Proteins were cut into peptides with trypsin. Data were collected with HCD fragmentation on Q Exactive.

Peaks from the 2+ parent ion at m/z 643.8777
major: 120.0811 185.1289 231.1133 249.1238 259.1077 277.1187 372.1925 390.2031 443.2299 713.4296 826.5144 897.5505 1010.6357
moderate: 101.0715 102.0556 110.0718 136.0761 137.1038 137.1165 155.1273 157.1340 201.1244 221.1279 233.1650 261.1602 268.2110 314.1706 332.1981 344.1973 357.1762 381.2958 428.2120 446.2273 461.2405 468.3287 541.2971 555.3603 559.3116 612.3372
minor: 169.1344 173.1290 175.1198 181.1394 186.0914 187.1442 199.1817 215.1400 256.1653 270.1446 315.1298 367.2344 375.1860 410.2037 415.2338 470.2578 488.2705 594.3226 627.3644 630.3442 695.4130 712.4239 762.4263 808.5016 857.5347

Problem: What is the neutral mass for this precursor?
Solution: The value is 1285.741 Da, the product of (m/z − 1.00728) and 2.

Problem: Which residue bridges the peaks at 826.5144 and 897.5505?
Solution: Gap of 71.0361 observed, consistent with residue mass 71.0371 for alanine (A).

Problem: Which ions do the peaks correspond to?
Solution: 155.1273 (y1 +K[+8.0142]) | 268.2110 (y2 +L) | 381.2958 (y3 +L) | 468.3287 (y4 +S) | 555.3603 (y5 +S) | 713.4296 (y7 +AS) | 826.5144 (y8 +L) | 897.5505 (y9 +A) | 1010.6357 (y10 +L) | 277.1187 (b2 +EF) | 390.2031 (b3 +L) | 461.2405 (b4 +A) | 137.1165 (y1-H2O) | 695.4130 (y7-H2O) | 808.5016 (y8-H2O) | 259.1077 (b2-H2O) | 372.1925 (b3-H2O) | 443.2299 (b4-H2O) | 102.0556 (a1) | 249.1238 (a2) | 157.1340 (int(LA-CO)) | 173.1290 (int(SL-CO)) | 185.1289 (int(LA)) | 201.1244 (int(SL)) | 233.1650 (int(FL-CO)) | 256.1653 (int(ALA)) | 261.1602 (int(FL)) | 332.1981 (int(FLA)) | 375.1860 (int(SSSL)) | 120.0811 (imm F)

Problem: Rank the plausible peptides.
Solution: EFLALASSSLLK[+8.0142] (firm, 99%)

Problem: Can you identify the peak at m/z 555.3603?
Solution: The peak at m/z 555.3603 comes from y5, that is, the last 5 residues (SSLLK), charge 1+.

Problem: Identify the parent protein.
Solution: Nck-associated protein 1 (NCKAP1, Q9Y2A7), residues 1057 to 1068.

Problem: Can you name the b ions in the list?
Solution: b2, b3 and b4.